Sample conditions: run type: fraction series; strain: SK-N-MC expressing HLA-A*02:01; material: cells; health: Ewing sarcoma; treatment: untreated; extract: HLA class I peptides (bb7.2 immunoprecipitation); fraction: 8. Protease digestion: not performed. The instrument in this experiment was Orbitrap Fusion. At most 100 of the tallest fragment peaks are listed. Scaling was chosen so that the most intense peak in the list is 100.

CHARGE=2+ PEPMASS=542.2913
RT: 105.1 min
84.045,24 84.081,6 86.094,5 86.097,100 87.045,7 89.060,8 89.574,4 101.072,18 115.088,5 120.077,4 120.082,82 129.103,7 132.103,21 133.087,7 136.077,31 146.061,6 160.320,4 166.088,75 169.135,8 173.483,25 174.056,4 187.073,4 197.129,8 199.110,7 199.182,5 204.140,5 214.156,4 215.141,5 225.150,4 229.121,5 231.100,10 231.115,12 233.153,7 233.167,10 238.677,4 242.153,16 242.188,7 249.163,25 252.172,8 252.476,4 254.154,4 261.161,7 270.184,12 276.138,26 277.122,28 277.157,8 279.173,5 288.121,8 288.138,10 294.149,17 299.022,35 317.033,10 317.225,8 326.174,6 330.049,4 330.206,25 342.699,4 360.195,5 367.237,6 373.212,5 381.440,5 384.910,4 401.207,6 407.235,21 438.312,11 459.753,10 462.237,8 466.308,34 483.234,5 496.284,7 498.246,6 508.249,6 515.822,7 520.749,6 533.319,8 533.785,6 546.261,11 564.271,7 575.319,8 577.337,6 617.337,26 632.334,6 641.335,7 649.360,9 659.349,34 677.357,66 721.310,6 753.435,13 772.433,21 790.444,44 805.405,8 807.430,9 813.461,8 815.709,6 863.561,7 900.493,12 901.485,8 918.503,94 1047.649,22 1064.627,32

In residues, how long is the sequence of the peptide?
A total of 9 residues.

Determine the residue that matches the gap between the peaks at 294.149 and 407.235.
Gap of 113.086 observed, consistent with residue mass 113.084 for leucine or isoleucine (L/I).

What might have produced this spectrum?
YLTEGLLQF
Conf.: 0.99

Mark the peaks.
  86.097 imm(L/I)
  918.503 b(8)
  120.082 imm(F)
  166.088 y(1)
  677.357 b(6)
  790.444 b(7)
  659.349 b(6)-H2O
  136.077 imm(Y)
  277.122 y(2)-NH3
  276.138 y(2)-H2O
  249.163 a(2)
  84.045 imm(E-H2O)
  772.433 b(7)-H2O
  407.235 y(3)
  101.072 imm(Q)
  294.149 y(2)
  242.153 int LQ
  900.493 b(8)-H2O
  546.261 b(5)-H2O
  231.100 int TE
  649.360 a(6)
  807.430 y(7)
  277.157 b(2)
  901.485 b(8)-NH3
  288.121 int TEG
  197.129 int LT-H2O
  564.271 b(5)
  401.207 int LTEG
  533.785 p-NH3^2
  577.337 y(5)
  215.141 int LT
  360.195 b(3)-H2O
  187.073 int EG
  214.156 int LQ-CO

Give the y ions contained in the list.
y1, y2, y3, y5 and y7.

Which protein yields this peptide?
Endoplasmic reticulum membrane sensor NFE2L1 (NFE2L1, Q14494), residues 7 to 15.

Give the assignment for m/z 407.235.
The annotation at m/z 407.235 is y(3), which stands for the last 3 residues (LQF), charge 1+.

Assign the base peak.
Ion: imm(L/I). m/z: 86.097. Corresponds to the immonium ion of leucine or isoleucine.